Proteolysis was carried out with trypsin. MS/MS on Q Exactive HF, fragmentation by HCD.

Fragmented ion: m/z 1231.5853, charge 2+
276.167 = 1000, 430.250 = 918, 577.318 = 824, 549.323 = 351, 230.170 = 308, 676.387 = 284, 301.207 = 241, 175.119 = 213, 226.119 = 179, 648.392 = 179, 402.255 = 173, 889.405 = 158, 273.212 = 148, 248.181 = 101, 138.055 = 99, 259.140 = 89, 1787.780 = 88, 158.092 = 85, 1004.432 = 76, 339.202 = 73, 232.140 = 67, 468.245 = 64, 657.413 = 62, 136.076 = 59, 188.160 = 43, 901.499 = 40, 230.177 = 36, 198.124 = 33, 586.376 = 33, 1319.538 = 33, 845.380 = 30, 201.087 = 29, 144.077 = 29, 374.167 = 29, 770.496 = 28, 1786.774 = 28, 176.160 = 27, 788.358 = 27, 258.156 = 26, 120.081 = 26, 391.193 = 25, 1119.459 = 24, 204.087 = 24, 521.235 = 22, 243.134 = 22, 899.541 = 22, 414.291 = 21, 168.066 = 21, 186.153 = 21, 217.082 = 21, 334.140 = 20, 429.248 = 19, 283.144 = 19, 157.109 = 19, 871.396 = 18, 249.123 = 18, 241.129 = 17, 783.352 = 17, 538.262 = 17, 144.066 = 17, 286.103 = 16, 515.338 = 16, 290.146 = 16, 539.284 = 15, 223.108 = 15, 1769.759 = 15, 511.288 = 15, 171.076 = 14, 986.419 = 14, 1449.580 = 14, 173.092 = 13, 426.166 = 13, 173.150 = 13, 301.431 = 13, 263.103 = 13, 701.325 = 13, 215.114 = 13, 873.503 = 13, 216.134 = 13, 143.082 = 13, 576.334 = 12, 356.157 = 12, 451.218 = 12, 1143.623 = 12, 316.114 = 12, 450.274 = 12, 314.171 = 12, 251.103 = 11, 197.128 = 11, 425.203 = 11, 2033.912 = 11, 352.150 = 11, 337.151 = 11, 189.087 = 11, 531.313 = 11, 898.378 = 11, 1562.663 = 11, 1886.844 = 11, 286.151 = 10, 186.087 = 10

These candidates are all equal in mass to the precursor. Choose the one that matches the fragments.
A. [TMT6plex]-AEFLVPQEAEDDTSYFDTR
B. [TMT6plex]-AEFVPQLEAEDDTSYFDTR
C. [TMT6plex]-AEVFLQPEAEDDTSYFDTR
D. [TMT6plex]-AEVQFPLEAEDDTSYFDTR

B ([TMT6plex]-AEFVPQLEAEDDTSYFDTR).

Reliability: 0.99
Fragment annotation: 120.081 imm F, 136.076 imm Y, 157.109 y1-H2O, 158.092 y1-NH3, 171.076 int TS-H2O, 173.092 int EA-CO, 175.119 y1, 189.087 int TS, 197.128 int VP, 198.124 int PQ-CO, 201.087 int EA, 217.082 int DT, 223.108 int SY-CO, 226.119 int PQ, 230.170 tag ion, 243.134 int LE, 251.103 int SY, 258.156 y2-H2O, 259.140 y2-NH3, 263.103 int FD, 273.212 a1, 276.167 y2, 301.207 b1, 314.171 int LEA, 316.114 int AED, 334.140 int TSY-H2O, 339.202 int PQL, 352.150 int TSY, 374.167 y3-NH3, 391.193 y3, 402.255 a2, 426.166 int YFD, 430.250 b2, 468.245 int PQLE, 521.235 y4-NH3, 538.262 y4, 539.284 int PQLEA, 549.323 a3, 577.318 b3, 648.392 a4, 676.387 b4, 701.325 y5, 788.358 y6, 871.396 y7-H2O, 873.503 a6, 889.405 y7, 901.499 b6, 986.419 y8-H2O, 1004.432 y8, 1119.459 y9, 1143.623 b8, 1319.538 y11, 1769.759 y15-NH3, 1786.774 y15